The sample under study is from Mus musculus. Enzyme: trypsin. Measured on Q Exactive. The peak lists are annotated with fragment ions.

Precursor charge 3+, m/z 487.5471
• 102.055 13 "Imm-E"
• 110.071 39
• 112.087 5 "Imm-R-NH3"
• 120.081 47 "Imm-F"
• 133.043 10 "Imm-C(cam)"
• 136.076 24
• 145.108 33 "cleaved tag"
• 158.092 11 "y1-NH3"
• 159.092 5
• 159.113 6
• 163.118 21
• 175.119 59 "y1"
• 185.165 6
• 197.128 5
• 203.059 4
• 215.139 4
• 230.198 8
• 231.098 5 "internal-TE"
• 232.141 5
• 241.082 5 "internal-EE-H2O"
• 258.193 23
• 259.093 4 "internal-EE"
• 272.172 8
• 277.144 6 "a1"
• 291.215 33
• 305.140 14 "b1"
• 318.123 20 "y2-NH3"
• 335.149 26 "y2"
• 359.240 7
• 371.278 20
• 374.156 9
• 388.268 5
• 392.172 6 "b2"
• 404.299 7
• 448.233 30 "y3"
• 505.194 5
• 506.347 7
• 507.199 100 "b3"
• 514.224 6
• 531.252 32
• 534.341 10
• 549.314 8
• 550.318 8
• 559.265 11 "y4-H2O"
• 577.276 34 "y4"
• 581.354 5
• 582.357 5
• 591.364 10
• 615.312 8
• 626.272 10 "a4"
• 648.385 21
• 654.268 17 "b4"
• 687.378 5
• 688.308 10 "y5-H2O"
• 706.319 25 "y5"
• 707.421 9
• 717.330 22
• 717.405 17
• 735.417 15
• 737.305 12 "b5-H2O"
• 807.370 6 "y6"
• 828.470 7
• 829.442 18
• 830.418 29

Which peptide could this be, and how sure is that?
(itraq4)-C(cam)SDFTEEIC(cam)R (0.99)

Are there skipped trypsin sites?
Missed sites: 0.